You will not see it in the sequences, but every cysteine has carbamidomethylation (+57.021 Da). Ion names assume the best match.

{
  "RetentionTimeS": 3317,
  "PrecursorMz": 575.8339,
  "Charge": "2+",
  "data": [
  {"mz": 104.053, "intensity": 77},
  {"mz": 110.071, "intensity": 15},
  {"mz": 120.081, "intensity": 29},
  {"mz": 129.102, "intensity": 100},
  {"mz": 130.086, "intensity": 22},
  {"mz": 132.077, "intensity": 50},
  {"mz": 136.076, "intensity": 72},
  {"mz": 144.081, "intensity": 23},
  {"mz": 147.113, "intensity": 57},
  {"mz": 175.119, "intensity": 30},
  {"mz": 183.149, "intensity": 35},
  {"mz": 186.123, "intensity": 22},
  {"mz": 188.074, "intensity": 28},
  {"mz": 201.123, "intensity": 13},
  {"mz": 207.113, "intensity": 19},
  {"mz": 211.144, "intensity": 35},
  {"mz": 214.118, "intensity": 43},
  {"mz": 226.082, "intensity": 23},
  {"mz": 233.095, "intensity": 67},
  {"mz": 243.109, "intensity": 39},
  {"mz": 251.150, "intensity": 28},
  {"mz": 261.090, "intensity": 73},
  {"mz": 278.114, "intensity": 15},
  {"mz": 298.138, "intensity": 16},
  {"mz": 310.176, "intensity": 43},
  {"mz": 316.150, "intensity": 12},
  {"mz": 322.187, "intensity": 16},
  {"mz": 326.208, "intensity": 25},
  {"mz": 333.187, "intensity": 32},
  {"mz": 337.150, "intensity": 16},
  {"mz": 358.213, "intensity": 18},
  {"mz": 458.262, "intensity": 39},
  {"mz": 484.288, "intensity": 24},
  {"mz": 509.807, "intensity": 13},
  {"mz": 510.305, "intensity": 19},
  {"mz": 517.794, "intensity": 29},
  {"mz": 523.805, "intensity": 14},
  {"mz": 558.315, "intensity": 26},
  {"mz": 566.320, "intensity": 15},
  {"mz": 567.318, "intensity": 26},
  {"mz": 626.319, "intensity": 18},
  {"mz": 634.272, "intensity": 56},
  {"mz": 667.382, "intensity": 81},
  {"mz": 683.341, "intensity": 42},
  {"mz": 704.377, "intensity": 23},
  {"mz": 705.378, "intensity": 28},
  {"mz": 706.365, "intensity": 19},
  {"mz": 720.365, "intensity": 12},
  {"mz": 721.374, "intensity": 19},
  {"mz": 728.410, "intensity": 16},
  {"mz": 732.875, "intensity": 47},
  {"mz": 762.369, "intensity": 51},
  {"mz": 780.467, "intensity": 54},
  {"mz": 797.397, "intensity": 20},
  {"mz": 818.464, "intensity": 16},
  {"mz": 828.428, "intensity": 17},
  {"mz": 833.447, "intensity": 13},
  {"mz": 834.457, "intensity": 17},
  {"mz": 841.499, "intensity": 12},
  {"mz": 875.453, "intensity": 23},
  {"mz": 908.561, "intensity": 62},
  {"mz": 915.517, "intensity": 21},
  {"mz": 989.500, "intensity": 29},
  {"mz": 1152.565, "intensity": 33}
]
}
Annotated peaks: 129.102 is y1-18 | 667.382 is y5 | 136.076 is imm(Y) | 908.561 is y7 | 147.113 is y1 | 780.467 is y6 | 310.176 is y2 | 243.109 is b2 | 120.081 is imm(F) | 567.318 is p-17(2+) | 484.288 is b4 | 226.082 is b2-17 | 130.086 is y1-17 | 510.305 is y8-17(2+) | 358.213 is int. LPF | 728.410 is b6 | 841.499 is b7
Candidate: NQKLPFIYK
Certainty: 0.99
Elemental formula: C56H87N13O13
Theoretical neutral mass: 1149.6546 Da
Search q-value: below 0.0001
Neutral mass: 1149.653 Da
Order taken from the database: N1-Q2, P5-F6
Probable second peptide in the scan: MEVNVYNIKGEDTGR, charge 3, m/z 575.61; its peaks: 175.119 is y1 | 261.090 is b2 | 333.187 is y3 | 762.369 is y7 | 875.453 is y8 | 989.500 is y9 | 1152.565 is y10

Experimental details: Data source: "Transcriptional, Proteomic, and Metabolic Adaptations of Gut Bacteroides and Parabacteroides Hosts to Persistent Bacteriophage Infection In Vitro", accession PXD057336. Proteolysis was carried out with trypsin. Mass spectrometer: Orbitrap Exploris 480. Fragmentation method: HCD.